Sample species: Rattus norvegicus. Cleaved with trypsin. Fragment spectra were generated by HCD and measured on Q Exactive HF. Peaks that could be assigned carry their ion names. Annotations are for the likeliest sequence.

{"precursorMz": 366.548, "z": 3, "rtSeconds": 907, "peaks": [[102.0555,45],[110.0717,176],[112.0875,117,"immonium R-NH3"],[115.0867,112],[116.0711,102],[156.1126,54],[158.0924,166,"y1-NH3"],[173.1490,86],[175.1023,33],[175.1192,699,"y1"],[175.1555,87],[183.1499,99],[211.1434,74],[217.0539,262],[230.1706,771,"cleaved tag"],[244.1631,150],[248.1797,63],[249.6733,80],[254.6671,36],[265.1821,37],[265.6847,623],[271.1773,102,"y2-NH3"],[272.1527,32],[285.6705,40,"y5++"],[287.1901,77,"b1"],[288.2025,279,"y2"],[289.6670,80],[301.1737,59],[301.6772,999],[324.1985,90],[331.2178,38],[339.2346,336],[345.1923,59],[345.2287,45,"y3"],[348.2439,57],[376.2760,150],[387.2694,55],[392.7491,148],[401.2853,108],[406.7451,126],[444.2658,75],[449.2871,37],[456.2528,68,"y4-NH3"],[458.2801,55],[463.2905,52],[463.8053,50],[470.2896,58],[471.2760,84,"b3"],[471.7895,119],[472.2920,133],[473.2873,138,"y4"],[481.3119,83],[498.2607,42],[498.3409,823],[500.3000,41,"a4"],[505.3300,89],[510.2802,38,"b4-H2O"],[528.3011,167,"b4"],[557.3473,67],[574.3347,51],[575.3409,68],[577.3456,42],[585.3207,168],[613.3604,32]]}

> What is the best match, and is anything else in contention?
  [TMT6plex]-GPSGPQGIR - very high

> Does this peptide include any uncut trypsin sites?
Zero missed sites.

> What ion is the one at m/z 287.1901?
The peak at m/z 287.1901 belongs to b1, i.e. the first residue (G), charge 1+.

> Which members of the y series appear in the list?
y1, y2, y3, y4 and y5.